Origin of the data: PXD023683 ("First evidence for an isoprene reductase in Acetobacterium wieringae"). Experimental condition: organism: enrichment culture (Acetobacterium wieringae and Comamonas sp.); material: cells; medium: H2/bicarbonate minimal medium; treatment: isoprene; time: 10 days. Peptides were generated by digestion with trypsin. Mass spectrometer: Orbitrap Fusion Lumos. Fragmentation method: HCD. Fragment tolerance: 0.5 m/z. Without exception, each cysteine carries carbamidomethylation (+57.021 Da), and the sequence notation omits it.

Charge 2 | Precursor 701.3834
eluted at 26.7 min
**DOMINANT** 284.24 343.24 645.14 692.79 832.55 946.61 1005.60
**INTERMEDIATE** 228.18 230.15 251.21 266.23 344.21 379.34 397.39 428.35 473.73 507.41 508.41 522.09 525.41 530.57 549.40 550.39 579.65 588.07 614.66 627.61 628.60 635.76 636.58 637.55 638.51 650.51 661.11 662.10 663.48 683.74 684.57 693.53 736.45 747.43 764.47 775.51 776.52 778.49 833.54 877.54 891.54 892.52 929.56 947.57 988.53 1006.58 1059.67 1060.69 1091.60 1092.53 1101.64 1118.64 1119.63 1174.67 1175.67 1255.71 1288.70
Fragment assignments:
y(2) 284.24
y(3) 397.39
y(4) 525.41
y(5) 638.51
y(6) 775.51
y(7) 832.55
y(8) 946.61
y(9) 1059.67
y(9)++ 530.57
y(10) 1174.67
y(10)++ 588.07
y(11) 1288.70
y(11)++ 645.14
b(2) 228.18
b(3) 343.24
b(7) 764.47
b(8) 877.54
b(9) 1005.60
b(10) 1118.64
b(11) 1255.71
y(2)-H2O 266.23
y(3)-H2O 379.34
y(4)-H2O 507.41
y(8)-NH3 929.56
b(7)-NH3 747.43
b(9)-NH3 988.53
b(10)-NH3 1101.64
a(4) 428.35
a(7) 736.45
precursor-H2O++ 692.79
y(6) iso1 776.52
y(7) iso1 833.54
y(8) iso1 947.57
b(9) iso1 1006.58
y(9) iso1 1060.69
b(10) iso1 1119.63
y(10) iso1 1175.67
Assignment: INDLNGHLQIHK
Posterior probability: 0.99
Mods: none | Molecular formula: C61H100N20O18 | Monoisotopic mass: 1400.7524 Da | Explained intensity: 71% | Cleavages seen: 11 of 11 | Order not fixed by the main ion series: none